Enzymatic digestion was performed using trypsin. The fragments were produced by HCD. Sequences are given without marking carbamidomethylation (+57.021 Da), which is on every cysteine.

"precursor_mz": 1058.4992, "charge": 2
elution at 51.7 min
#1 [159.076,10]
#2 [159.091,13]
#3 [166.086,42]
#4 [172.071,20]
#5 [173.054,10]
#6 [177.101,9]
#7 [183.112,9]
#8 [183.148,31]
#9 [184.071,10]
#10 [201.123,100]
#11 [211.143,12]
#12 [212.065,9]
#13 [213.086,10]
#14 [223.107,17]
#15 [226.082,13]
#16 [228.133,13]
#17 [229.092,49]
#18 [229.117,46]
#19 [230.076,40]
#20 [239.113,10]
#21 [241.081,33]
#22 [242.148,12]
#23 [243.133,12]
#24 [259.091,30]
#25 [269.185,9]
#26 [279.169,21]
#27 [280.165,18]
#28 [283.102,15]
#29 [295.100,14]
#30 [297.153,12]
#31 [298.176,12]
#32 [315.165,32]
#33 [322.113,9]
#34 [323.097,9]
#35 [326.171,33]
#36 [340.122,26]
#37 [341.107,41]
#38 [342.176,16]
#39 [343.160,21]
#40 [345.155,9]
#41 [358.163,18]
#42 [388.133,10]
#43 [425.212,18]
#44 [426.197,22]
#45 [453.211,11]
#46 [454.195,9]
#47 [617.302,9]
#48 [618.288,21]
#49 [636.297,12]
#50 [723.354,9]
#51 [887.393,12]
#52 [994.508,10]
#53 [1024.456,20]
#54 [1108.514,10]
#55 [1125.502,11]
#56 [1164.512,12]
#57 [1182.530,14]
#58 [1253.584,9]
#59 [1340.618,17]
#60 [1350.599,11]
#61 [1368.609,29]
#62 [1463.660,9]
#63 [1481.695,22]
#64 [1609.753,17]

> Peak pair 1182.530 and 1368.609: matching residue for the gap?
The step is 186.079; tryptophan (W) has residue mass 186.079 and matches it.

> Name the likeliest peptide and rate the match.
DLEEETGLHTGWIQNGGLF
How sure: 0.99

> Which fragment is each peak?
* 159.091 = W immonium
* 166.086 = y1
* 201.123 = a2
* 228.133 = internal-GGL
* 229.092 = internal-NGG
* 229.117 = b2
* 279.169 = y2
* 342.176 = internal-NGGL
* 345.155 = internal-TGW
* 358.163 = b3
* 388.133 = internal-EEE
* 618.288 = y6-NH3
* 887.393 = b8
* 1024.456 = b9
* 1125.502 = b10
* 1164.512 = b11-H2O
* 1182.530 = b11
* 1340.618 = a12
* 1350.599 = b12-H2O
* 1368.609 = b12
* 1463.660 = b13-H2O
* 1481.695 = b13
* 1609.753 = b14